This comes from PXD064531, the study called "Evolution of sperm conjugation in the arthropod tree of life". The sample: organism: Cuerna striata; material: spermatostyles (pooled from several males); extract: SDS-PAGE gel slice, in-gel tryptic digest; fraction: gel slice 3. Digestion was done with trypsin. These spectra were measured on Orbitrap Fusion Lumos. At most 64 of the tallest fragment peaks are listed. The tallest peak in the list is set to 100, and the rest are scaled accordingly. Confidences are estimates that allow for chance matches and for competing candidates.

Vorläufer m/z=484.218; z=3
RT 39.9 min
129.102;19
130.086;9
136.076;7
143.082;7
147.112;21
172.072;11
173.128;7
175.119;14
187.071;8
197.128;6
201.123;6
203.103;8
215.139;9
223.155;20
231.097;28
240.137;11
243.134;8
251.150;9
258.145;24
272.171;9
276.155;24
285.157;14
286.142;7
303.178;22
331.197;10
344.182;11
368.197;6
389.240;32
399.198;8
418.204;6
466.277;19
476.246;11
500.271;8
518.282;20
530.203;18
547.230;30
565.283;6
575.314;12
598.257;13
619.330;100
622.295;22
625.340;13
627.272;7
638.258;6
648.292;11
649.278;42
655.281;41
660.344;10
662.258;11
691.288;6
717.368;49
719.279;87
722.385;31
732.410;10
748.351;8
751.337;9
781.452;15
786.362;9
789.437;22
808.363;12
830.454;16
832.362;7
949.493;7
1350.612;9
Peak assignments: 175.119 y1 +R, 303.178 y2 +Q, 418.204 y3 +D, 622.295 y5 +GF, 751.337 y6 +E, 808.363 y7 +G, 530.203 b5
Ranked matches:
1. AHSSM[Oxidation]LGEGFDQR (0.90)
Mods: oxidation on M5
Calculated monoisotopic mass: 1449.6307 Da
Intensity explained: 9%
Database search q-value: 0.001
Neutral mass: 1449.632 Da